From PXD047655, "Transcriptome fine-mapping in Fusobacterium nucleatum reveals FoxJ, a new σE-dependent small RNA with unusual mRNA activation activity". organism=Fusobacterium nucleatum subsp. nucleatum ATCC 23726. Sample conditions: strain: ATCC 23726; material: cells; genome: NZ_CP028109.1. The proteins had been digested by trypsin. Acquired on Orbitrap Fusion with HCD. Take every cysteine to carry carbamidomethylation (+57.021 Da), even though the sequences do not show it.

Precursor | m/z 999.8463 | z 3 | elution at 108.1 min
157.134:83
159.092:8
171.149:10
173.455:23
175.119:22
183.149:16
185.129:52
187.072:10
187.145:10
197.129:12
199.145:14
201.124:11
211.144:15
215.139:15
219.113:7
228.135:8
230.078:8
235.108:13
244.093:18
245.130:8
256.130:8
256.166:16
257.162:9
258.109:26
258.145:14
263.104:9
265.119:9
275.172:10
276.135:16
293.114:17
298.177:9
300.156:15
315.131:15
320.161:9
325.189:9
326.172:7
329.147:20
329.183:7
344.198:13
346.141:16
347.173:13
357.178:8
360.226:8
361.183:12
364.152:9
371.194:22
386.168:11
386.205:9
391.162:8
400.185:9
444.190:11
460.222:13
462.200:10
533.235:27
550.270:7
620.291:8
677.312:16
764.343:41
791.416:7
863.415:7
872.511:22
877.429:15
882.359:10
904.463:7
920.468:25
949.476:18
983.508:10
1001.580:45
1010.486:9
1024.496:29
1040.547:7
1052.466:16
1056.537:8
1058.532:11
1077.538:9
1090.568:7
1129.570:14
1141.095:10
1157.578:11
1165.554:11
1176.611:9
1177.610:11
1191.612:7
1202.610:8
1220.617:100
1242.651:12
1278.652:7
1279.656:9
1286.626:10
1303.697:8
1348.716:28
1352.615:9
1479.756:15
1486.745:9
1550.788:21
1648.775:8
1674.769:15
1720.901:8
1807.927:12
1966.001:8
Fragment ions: 157.134 is a2, 185.129 is b2, 244.093 is internal DAG, 256.166 is b3, 257.162 is y2-H2O, 258.109 is internal ADA, 258.145 is y2-NH3, 275.172 is y2, 276.135 is internal AGF, 300.156 is internal IAD, 315.131 is internal ADAG, 320.161 is internal FAT, 329.183 is internal ASGL, 344.198 is internal PVF, 347.173 is internal AGFA, 371.194 is b4, 386.205 is y3-H2O, 391.162 is internal DAGF, 620.291 is y5, 677.312 is y6, 764.343 is y7, 877.429 is y8, 904.463 is y17^2+, 983.508 is y19^2+, 1024.496 is y9, 1090.568 is y21^2+, 1141.095 is y22^2+, 1176.611 is y23^2+, 1202.610 is y11-H2O, 1220.617 is y11, 1278.652 is y25^2+, 1348.716 is y12, 1479.756 is y13, 1550.788 is y14, 1720.901 is y16, 1807.927 is y17, 1966.001 is y19
Sequence: AIADAGFATTISASGLAMKPVFISGSEEQK
Confidence in the match: 99%
Modified residues: none | Molecular formula: C132H213N33O44S | Mass error: +0.2 ppm | Share of listed intensity explained: 48% | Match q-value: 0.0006 | Source protein: Acyl-CoA dehydrogenase, C-terminal domain protein (acdA, D5REL3) | Residues: 77-106 | Residues the ladder does not order: A1-I2, G6-F7, T10-I11, S12-A13, G15-L16, P20-V21, S26-E28, Q29-K30